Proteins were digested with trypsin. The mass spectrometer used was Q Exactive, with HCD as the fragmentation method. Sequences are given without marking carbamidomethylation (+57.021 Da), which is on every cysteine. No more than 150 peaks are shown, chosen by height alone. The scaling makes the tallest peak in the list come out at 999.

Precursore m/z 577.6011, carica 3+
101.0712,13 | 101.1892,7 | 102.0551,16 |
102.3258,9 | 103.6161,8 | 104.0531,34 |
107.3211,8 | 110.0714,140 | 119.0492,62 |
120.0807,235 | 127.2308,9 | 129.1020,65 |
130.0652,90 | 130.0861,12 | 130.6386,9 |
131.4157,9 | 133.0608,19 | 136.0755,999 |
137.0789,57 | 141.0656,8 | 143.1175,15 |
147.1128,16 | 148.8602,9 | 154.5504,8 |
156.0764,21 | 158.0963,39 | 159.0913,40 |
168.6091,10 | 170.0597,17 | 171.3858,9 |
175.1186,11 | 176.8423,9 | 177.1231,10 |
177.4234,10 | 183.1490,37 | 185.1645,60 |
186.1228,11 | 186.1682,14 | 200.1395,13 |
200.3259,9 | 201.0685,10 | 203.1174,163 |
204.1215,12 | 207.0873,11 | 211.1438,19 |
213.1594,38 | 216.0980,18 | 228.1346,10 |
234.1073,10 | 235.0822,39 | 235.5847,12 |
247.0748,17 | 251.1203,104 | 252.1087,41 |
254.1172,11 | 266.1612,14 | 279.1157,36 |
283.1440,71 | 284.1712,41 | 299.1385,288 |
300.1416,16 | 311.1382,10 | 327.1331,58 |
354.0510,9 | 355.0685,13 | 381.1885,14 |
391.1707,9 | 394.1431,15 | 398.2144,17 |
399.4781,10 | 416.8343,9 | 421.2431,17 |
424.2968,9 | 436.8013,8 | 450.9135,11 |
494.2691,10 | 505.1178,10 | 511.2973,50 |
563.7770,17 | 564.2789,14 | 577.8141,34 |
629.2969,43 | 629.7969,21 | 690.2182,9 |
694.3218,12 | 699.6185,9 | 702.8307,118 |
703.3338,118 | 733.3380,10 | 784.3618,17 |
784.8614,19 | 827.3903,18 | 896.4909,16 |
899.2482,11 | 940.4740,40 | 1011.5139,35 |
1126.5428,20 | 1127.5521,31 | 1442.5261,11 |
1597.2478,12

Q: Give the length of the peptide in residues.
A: 14 amino acid residues.

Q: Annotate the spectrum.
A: imm(M) at 104.0531; imm(H) at 110.0714; imm(F) at 120.0807; y1-18 at 129.1020; y1-17 at 130.0861; imm(Y) at 136.0755; imm(Y) M+1 at 137.0789; y1 at 147.1128; int NL-28 at 200.1395; int TN at 216.0980; int NL at 228.1346; int MD at 247.0748; int FM-28 at 251.1203; int NH at 252.1087; y2-18 at 266.1612; int FM at 279.1157; int YF-28 at 283.1440; y2 at 284.1712; a2 at 299.1385; a2 M+1 at 300.1416; int YF at 311.1382; b2 at 327.1331; y3-17 at 381.1885; int FMD at 394.1431; y3 at 398.2144; y4-17 at 494.2691; y4 at 511.2973; y10^2 at 563.7770; y10^2 M+1 at 564.2789; y11^2 at 629.2969; y11^2 M+1 at 629.7969; y12-17^2 at 694.3218; y12^2 at 702.8307; y12^2 M+1 at 703.3338; y13^2 at 784.3618; y13^2 M+1 at 784.8614; y8 at 896.4909; y9 at 1011.5139; y10 at 1126.5428

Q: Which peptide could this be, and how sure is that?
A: YYFMDDGTNLLNHK 99%

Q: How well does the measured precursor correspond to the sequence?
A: Error in ppm: +2.6 (calculated m/z 577.5996).

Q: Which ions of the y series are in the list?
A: y1, y2, y3, y4, y8, y9, y10, y11, y12 and y13.

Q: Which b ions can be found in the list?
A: b2.